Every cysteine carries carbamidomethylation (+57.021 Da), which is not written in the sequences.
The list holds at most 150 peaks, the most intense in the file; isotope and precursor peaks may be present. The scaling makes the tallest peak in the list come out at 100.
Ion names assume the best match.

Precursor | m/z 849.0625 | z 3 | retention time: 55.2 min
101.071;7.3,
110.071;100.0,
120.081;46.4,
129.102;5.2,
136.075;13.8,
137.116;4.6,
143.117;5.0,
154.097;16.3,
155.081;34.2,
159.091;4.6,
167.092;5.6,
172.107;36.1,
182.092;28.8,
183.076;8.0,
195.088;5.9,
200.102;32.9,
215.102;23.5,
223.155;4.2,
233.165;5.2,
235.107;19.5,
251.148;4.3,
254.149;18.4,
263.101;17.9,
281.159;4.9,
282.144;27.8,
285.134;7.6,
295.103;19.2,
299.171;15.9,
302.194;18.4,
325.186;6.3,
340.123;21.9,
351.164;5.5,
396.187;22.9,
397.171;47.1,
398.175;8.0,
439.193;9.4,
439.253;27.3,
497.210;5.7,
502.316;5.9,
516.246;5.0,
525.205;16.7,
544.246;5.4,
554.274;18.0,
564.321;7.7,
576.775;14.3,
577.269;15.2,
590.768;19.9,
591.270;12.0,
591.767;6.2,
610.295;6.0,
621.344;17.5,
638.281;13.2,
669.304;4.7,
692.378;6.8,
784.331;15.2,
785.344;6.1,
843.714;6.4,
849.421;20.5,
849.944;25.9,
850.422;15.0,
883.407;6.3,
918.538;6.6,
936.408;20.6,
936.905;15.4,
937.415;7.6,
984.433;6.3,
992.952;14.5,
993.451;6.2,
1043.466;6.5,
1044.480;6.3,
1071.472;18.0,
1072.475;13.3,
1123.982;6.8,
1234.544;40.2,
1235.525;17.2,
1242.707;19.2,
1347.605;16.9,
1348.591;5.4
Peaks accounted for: 110.071 imm(H); 397.171 b4-NH3+; 120.081 imm(F); 1234.544 y10+; 172.107 a2+; 200.102 b2+; 182.092 b2-H2O+; 282.144 b3-NH3+; 439.253 y3+; 215.102 int VD; 396.187 b4-H2O+; 936.408 y16++; 590.768 b11-H2O++; 235.107 int DF-CO; 302.194 y2+; 554.274 y4+; 1071.472 y9+; 263.101 int DF; 1347.605 y11+; 299.171 b3+; 936.905 y16++ M+1; 784.331 y6+; 992.952 y17++; 136.075 imm(Y); 1072.475 y9+ M+1; 591.270 b11-H2O++ M+1; 183.076 b2-NH3+; 398.175 b4-NH3+ M+1; 285.134 int HF; 937.415 y16++ M+2; 101.071 a1+; 1123.982 y19++; 1043.466 b10-H2O+; 883.407 y7+; 984.433 y8+; 993.451 y17++ M+1; 591.767 b11-H2O++ M+2; 195.088 int GH; 167.092 int GH-CO; 544.246 b5-NH3+; 281.159 b3-H2O+; 669.304 y5+; 137.116 y1-H2O+; 251.148 int HI; 223.155 int HI-CO
What it could be:
  QAVDFLSNEGHIYSTVDDDHFK[+8.0142] (99%)
Modifications: a heavy SILAC label on K22
Molecular formula: C106[13C]6H161N27[15N]2O39
Calculated monoisotopic mass: 2544.1648 Da
Precursor error: +0.3 ppm
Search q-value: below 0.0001
Taxon: Homo sapiens
Observed mass: 2544.166 Da

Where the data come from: Taxonomy: Homo sapiens. Experimental condition: strain: HEK293T; material: nuclear extract pull-down; extract: mononucleosome pull-down, in-gel digest; bait: H2AK119ub1 mononucleosome and unmodified H2A mononucleosome mixed. The protease here was trypsin. Instrument = Q Exactive; fragmentation = HCD.